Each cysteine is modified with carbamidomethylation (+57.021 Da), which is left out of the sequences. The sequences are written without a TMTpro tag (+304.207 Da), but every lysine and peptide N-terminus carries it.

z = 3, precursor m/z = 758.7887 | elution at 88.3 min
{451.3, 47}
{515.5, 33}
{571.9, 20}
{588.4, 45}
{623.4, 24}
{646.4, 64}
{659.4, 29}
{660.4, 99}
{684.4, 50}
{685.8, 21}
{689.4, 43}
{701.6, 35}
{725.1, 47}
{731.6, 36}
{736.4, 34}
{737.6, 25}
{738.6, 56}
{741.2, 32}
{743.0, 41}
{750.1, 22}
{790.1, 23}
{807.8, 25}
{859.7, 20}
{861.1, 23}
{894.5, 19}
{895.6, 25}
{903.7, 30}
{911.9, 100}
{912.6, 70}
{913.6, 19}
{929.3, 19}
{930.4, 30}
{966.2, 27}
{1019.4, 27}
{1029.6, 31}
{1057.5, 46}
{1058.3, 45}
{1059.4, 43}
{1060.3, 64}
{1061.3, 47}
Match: LLQVDGVILCGLTHK
Confidence: 99%
Molecular formula: C90[13C]14H178N22[15N]4O27S
Monoisotopic mass: 2273.3427 Da
Error: +0.7 ppm
Bond coverage: 10 of 14
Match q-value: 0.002
Observed mass: 2273.344 Da
Order not shown by the fragments: L2-Q3, V4-D5, C10-L12
Annotation: 451.3 (y1+) | 515.5 (b7++) | 571.9 (b8++) | 588.4 (y2+) | 623.4 (y8++) | 659.4 (b3+) | 689.4 (y3+) | 701.6 (y10++) | 750.1 (y11-H2O++) | 903.7 (b14-H2O++) | 912.6 (b14++) | 929.3 (y14++) | 930.4 (b6+) | 1019.4 (y6+) | 1029.6 (b7+)

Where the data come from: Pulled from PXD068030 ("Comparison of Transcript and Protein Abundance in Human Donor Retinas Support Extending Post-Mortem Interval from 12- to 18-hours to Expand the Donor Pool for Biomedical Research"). Derived from Homo sapiens. Proteolysis was carried out with trypsin. Acquisition details: instrument Orbitrap Eclipse, fragmentation CID. Fragment masses are of low resolution, good to about 0.5 m/z.